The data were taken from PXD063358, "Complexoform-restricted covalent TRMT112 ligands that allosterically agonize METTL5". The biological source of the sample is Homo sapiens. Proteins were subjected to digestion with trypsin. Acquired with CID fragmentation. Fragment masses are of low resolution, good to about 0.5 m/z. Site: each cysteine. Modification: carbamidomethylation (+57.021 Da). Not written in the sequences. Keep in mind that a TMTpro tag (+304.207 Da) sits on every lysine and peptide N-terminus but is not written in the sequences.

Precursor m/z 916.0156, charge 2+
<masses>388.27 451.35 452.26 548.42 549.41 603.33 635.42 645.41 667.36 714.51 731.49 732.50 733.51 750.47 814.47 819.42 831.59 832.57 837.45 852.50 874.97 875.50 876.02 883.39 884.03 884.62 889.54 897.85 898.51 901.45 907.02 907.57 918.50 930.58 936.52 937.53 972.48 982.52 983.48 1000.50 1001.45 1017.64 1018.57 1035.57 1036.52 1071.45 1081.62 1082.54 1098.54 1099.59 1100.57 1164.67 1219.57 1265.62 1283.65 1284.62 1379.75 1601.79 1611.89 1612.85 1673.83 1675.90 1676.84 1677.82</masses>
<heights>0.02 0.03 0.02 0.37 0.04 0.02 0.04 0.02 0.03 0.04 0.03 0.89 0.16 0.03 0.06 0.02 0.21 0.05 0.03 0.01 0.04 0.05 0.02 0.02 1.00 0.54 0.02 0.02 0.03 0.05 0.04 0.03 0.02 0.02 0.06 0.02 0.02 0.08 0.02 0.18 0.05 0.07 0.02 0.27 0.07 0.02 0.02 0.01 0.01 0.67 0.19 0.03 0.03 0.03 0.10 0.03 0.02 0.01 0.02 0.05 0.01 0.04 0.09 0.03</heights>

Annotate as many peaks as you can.
451.35 = y1 +K, 548.42 = y2 +P, 635.42 = y3 +S, 732.50 = y4 +P, 831.59 = y5 +V, 930.58 = y6 +V, 1017.64 = y7 +S, 1164.67 = y8 +F, 667.36 = b3 +M(ox)NT, 901.45 = b5 +FS, 1000.50 = b6 +V, 1099.59 = b7 +V, 1283.65 = b9 +PS, 714.51 = y4-H2O, 883.39 = b5-H2O, 982.52 = b6-H2O, 1081.62 = b7-H2O, 1265.62 = b9-H2O, 907.02 = parent-H2O(2+), 733.51 = y4 isotope, 832.57 = y5 isotope, 1001.45 = b6 isotope, 1018.57 = y7 isotope, 1100.57 = b7 isotope, 1284.62 = b9 isotope

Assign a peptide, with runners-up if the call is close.
M(ox)NTFSVVPSPK, confident, 99%

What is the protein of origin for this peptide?
Tubulin beta-3 chain (TUBB3, Q13509), residues 164 to 174; the same sequence is also encoded elsewhere (other genes: 3).

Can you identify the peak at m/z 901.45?
It is b5 at m/z 901.45: the first 5 residues (MNTFS), charge 1+.